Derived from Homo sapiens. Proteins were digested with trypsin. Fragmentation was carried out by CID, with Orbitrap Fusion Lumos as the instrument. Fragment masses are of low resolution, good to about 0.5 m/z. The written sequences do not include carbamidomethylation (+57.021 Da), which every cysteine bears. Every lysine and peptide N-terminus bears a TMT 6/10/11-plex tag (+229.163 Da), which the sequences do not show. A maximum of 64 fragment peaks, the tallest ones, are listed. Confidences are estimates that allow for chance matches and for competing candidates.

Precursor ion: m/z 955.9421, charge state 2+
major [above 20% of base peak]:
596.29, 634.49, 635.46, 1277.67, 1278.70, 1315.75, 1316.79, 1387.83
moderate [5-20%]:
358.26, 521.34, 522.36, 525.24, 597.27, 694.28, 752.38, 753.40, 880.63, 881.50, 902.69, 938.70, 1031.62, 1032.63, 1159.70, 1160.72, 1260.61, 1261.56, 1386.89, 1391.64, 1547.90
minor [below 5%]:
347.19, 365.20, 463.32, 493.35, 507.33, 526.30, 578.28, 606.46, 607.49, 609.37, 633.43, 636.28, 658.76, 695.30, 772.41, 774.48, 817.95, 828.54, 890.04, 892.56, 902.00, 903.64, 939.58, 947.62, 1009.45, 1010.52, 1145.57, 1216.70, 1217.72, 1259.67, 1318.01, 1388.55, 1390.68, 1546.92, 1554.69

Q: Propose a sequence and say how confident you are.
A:
#1 QYLPGNEQGVACSGSD (prob. 0.99)

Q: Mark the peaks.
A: 634.49 = b3 | 1277.67 = y13 | 1315.75 = b10 | 596.29 = y6 | 521.34 = b2 | 525.24 = y5 | 597.27 = y6+i | 752.38 = y8 | 1260.61 = y13-NH3 | 1386.89 = b11 | 1159.70 = b8 | 522.36 = b2+i | 902.69 = b6 | 1031.62 = b7 | 1261.56 = y13-NH3+i | 358.26 = b1 | 606.46 = a3 | 903.64 = b6+i | 365.20 = y4 | 1390.68 = y14 | 526.30 = y5+i | 578.28 = y6-H2O | 1546.92 = b12 | 347.19 = y4-H2O | 1009.45 = y10 | 1259.67 = y13-H2O | 493.35 = a2 | 1216.70 = b9

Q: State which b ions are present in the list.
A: b1, b2, b3, b6, b7, b8, b9, b10, b11 and b12.

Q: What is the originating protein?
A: Probable cytosolic iron-sulfur protein assembly protein CIAO1 (CIAO1, O76071), residues 223 to 238.

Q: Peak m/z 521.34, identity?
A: m/z 521.34 is assigned as b2, that is, the first 2 residues (QY), charge 1+.

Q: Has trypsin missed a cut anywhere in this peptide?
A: No missed sites.